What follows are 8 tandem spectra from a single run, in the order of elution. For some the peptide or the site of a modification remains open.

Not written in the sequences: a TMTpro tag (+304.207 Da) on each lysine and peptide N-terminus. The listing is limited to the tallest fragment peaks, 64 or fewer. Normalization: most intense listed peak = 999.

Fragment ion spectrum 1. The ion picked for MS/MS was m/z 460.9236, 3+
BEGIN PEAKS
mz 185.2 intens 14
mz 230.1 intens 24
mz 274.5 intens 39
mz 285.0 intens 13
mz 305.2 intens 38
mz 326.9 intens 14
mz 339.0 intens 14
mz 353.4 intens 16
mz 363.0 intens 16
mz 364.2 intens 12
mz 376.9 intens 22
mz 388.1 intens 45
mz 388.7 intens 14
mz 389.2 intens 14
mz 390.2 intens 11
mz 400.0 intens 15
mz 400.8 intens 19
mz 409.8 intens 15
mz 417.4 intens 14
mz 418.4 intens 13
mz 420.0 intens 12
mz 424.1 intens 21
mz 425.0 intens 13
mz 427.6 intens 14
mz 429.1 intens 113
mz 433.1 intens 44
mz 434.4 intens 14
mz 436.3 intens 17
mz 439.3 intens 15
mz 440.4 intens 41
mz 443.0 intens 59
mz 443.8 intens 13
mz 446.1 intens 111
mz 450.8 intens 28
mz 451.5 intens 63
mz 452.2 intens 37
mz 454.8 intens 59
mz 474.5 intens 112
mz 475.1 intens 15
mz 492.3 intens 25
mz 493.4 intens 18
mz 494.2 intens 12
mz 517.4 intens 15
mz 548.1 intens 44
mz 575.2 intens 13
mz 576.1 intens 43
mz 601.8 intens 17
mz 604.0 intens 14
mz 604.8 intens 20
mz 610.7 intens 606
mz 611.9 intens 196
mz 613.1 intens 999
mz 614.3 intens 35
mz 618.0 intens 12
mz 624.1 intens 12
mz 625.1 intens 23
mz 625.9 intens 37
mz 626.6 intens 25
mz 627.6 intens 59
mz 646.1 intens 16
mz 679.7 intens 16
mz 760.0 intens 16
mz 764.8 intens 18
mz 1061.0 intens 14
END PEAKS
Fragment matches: no assignments
Leading candidate: no reliable match
Precursor neutral mass: 1379.749 Da

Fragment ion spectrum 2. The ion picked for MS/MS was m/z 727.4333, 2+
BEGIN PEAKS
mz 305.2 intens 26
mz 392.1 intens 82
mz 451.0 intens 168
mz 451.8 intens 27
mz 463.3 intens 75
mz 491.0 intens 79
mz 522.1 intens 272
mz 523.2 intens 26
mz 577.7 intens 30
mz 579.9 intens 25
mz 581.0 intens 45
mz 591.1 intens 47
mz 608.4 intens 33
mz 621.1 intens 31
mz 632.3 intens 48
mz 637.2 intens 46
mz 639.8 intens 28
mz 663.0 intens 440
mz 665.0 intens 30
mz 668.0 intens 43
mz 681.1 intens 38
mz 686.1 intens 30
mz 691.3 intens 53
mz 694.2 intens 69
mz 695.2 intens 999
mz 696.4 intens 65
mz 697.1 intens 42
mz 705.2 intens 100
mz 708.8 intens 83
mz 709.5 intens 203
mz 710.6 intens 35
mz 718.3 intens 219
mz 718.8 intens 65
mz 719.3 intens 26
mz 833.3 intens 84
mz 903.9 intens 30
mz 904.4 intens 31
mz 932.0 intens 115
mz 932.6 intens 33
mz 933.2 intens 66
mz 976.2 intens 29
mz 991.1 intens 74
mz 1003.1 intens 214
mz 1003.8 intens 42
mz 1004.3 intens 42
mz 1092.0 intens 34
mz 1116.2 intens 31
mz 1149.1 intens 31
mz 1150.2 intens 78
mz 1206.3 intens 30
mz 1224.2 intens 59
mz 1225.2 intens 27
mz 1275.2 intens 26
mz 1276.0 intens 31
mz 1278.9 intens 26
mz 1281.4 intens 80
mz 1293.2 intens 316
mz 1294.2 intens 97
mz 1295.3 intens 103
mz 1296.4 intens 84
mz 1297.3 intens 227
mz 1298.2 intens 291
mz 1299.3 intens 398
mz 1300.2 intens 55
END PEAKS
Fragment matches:
451.0 → y(1)
522.1 → y(2)
523.2 → y(2) isotope
591.1 → b(3)
621.1 → y(3)
718.3 → precursor-H2O++
833.3 → b(5)
932.0 → b(6)
1003.1 → b(7)
Leading candidate: GTQQNVAK, moderate, 70%; none of these, very low, 30%
Precursor neutral mass: 1452.852 Da

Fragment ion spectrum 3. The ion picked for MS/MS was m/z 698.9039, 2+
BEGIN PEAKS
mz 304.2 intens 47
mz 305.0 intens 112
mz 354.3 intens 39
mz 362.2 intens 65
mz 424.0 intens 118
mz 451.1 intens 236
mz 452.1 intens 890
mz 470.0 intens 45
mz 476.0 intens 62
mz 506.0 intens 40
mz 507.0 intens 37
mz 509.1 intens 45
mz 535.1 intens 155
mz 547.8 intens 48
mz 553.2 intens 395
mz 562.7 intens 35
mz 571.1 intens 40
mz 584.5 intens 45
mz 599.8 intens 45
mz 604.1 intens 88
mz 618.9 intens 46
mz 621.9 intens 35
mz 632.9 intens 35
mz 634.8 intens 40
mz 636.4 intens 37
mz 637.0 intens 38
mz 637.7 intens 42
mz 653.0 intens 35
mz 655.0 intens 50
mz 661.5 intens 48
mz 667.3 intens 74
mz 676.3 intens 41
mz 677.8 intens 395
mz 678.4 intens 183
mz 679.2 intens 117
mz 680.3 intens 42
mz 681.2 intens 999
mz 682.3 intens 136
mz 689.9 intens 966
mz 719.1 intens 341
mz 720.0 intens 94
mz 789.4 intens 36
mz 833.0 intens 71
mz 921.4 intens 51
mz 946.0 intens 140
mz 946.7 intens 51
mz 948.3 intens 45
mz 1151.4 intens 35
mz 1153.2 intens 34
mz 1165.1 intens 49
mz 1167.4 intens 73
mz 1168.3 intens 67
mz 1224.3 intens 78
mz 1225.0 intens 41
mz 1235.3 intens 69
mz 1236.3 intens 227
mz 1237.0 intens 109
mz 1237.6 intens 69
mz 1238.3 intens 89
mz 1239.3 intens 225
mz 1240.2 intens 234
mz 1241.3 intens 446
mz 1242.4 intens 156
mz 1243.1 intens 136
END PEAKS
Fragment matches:
362.2 → b(1)
451.1 → y(1)
452.1 → y(6)-H2O++
476.0 → b(2)
604.1 → b(4)
678.4 → y(3)
689.9 → precursor-H2O++
719.1 → b(5)
720.0 → b(5) isotope
833.0 → b(6)
921.4 → y(6)
Leading candidate: GNGADNIK, low, 55%; none of these, low, 45%
Precursor neutral mass: 1395.793 Da

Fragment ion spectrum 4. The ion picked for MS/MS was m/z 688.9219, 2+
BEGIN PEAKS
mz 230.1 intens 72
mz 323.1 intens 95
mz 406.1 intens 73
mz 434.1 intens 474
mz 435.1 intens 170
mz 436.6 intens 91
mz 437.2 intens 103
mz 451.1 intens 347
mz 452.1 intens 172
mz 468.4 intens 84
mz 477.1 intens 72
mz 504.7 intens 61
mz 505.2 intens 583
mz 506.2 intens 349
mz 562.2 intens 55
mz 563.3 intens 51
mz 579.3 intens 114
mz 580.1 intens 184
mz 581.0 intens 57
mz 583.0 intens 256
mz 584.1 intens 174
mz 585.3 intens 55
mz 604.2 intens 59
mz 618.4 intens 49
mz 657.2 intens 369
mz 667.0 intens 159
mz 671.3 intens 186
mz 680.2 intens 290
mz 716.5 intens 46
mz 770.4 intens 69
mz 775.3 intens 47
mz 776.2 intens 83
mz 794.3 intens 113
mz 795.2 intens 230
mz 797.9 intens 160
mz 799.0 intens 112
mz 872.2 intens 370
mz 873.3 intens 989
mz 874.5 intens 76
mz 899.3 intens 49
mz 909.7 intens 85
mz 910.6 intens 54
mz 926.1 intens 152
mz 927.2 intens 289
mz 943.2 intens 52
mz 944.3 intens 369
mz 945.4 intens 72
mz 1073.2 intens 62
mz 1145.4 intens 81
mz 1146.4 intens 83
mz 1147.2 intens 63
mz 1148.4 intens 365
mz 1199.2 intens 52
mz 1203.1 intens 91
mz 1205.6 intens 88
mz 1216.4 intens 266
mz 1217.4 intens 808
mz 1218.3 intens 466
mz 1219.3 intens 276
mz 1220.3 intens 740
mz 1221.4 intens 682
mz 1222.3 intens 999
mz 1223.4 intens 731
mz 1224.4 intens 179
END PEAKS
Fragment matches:
406.1 → a(1)
434.1 → b(1)
435.1 → b(1) isotope
436.6 → y(5)++
451.1 → y(1)
477.1 → a(2)
505.2 → b(2)
562.2 → y(2)-NH3
579.3 → y(2)
671.3 → a(4)
770.4 → a(5)
775.3 → y(4)
872.2 → y(5)
Leading candidate: EAPPVQK, low, 55%; none of these, low, 45%
Precursor neutral mass: 1375.829 Da

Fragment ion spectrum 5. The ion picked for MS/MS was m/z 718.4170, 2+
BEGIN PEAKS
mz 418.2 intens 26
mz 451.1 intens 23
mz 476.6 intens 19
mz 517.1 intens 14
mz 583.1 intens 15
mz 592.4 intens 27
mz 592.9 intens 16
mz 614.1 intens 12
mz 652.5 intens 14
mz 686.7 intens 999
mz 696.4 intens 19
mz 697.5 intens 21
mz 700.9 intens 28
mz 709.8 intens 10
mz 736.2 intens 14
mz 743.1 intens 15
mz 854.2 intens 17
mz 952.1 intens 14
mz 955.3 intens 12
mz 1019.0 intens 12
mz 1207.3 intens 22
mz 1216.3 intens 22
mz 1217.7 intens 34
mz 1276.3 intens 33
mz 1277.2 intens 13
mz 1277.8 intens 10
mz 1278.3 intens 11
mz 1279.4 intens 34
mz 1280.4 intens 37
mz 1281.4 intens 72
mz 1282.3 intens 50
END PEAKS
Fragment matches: no assignments
Leading candidate: none found
Precursor neutral mass: 1434.819 Da

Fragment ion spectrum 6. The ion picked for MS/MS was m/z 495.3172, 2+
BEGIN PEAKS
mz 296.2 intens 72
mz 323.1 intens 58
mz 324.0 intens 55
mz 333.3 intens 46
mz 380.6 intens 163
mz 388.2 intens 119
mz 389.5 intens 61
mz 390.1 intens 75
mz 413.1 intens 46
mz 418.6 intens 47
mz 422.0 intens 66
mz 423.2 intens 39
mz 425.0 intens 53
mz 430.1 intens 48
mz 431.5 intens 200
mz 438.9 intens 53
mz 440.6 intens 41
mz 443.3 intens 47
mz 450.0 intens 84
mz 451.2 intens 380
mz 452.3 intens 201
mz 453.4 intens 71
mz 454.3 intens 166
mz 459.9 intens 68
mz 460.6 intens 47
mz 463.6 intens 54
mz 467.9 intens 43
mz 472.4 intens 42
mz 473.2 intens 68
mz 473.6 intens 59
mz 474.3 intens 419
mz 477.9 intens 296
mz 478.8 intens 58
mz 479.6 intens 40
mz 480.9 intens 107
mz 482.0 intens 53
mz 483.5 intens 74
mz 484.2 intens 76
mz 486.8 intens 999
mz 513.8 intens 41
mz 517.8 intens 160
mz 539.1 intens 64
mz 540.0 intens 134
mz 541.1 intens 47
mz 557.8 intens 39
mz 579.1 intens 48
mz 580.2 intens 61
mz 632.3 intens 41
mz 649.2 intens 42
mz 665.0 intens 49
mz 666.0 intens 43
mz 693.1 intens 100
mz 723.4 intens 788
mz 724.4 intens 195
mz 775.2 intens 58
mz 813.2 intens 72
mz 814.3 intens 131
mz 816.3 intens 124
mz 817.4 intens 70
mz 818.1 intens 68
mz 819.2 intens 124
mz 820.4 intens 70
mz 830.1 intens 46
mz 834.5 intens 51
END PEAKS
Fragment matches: no assignments
Leading candidate: unassigned
Precursor neutral mass: 988.620 Da

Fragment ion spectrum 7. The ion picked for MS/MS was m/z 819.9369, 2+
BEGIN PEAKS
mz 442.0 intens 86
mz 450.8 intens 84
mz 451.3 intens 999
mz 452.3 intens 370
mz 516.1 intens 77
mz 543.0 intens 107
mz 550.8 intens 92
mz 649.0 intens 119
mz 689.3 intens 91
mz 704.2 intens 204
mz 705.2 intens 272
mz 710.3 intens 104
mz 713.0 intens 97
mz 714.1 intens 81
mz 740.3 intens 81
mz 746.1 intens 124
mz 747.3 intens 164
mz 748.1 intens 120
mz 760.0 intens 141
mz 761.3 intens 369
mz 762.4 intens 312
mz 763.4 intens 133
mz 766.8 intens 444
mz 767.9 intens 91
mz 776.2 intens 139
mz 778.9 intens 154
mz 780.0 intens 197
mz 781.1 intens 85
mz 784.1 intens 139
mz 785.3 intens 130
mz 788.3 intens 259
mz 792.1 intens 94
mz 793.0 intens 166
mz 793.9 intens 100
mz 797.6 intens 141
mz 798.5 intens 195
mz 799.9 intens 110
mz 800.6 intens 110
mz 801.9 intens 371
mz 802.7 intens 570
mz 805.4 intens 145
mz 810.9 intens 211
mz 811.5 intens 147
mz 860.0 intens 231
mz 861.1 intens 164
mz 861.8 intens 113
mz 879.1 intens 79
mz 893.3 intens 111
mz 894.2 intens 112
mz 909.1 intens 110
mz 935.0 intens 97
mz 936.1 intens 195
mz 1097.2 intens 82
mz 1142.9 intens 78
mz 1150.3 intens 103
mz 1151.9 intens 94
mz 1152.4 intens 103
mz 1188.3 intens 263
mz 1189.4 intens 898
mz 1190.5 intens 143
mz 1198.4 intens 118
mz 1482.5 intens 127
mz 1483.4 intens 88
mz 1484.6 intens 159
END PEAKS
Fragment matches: no assignments
Leading candidate: no confident match
Precursor neutral mass: 1637.859 Da

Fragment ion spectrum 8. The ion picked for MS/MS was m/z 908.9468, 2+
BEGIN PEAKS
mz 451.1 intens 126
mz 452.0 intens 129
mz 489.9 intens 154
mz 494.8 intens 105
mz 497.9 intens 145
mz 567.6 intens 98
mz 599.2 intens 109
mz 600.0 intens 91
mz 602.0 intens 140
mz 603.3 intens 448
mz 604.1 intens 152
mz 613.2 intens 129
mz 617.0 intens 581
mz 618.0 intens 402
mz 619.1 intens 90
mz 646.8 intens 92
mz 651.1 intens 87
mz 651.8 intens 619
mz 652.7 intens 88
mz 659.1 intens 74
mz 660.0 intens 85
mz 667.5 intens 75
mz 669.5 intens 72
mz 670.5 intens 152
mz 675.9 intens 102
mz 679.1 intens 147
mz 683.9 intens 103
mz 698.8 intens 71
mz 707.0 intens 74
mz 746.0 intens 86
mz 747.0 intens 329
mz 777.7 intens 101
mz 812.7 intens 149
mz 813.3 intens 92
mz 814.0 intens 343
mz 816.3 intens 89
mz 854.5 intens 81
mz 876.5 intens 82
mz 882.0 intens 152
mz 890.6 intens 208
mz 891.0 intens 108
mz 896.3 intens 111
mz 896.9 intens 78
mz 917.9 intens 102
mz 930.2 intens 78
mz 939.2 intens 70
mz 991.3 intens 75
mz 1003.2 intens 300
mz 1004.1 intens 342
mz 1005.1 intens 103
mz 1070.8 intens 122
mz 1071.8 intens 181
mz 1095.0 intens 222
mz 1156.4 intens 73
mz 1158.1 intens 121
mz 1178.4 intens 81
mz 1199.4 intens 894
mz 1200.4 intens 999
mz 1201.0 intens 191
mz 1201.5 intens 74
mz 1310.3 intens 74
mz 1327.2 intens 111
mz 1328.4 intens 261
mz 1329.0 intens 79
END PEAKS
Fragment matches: no assignments
Leading candidate: unknown
Precursor neutral mass: 1815.879 Da

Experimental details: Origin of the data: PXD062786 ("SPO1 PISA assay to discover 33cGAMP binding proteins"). The sample is from Bacillus phage SPO1. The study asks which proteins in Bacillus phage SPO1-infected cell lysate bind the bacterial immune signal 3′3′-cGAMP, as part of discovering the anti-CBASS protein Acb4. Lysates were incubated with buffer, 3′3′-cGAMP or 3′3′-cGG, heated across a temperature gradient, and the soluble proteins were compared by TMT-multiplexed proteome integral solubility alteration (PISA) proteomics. Conditions of this sample: material: phage-infected cell lysate; extract: soluble protein after heat treatment (PISA); multiplexed conditions: buffer control, 3′3′-cGAMP 200 µM, 3′3′-cGG 200 µM; heat gradient 48–58 °C. The proteins were cleaved with trypsin. Acquisition details: instrument Orbitrap Eclipse, fragmentation CID. Expect fragment mass errors of up to 0.5 m/z.